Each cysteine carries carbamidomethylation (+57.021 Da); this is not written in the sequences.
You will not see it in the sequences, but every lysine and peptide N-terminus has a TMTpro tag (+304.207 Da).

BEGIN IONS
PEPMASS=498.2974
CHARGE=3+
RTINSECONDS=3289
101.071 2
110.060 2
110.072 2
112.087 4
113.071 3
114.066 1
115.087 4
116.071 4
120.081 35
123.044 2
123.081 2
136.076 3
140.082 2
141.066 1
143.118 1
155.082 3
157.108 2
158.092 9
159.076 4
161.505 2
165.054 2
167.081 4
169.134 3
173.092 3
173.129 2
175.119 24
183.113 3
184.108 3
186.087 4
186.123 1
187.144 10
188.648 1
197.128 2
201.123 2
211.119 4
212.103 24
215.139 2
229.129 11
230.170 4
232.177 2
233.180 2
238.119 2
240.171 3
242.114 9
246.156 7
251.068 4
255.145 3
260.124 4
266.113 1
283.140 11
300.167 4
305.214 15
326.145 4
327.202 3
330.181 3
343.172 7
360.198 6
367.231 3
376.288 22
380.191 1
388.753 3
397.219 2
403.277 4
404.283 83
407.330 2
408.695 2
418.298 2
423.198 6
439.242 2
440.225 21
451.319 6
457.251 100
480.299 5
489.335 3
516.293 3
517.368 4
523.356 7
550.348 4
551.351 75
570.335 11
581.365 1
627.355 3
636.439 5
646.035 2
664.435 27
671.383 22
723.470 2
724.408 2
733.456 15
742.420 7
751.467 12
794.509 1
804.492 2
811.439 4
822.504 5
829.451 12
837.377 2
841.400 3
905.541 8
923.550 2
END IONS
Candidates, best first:
* VFLSATIPNAR | 99%
Molecular formula: C62[13C]7H114N16[15N]2O18; Theoretical neutral mass: 1491.8734 Da; Mass error: -2.0 ppm; Intensity explained: 82%; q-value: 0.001; Protein: Exosome RNA helicase MTR4 (MTREX, P42285); Precursor neutral mass: 1491.870 Da
Marked peaks: immonium R-17 112.087, immonium F 120.081, int. SA-18 141.066, int. AT-18 155.082, y1-18 157.108, y1-17 158.092, int. SA 159.076, int. AT 173.092, int. LS-28 173.129, y1 175.119, int. LS-18 183.113, int. PN-28 184.108, int. NA 186.087, int. TI-28 187.144, int. TI-18 197.128, int. LS 201.123, int. PN 212.103, int. TI 215.139, y4^2+ 229.129, int. SAT-18 242.114, y2 246.156, int. SAT 260.124, int. PNA 283.140, intact tag 305.214, y3-17 343.172, y3 360.198, a1 376.288, b1 404.283, y4-18 439.242, y4-17 440.225, y4 457.251, a2 523.356, b2 551.351, y5 570.335, a3 636.439, b3 664.435, y6 671.383, a4 723.470, y7-18 724.408, b4-18 733.456, y7 742.420, b4 751.467, a5 794.509, b5-18 804.492, y8-18 811.439, b5 822.504, y8 829.451, b6-18 905.541, b6 923.550

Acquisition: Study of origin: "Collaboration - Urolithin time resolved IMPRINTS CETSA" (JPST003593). The sample was taken from Homo sapiens. Time-resolved IMPRINTS-CETSA was used to profile changes in protein thermal stability and abundance in HEK293 cells treated with urolithin. Cells from three biological replicates treated with DMSO or urolithin for 30 min, 2 h, 6 h and 12 h were heated and multiplexed with TMT16 labels, and each multiplex was fractionated before LC-MS. Experimental condition: strain: HEK293; material: cells; fraction: 2. Protease: trypsin. Mass spectrometer Q Exactive, fragmentation HCD.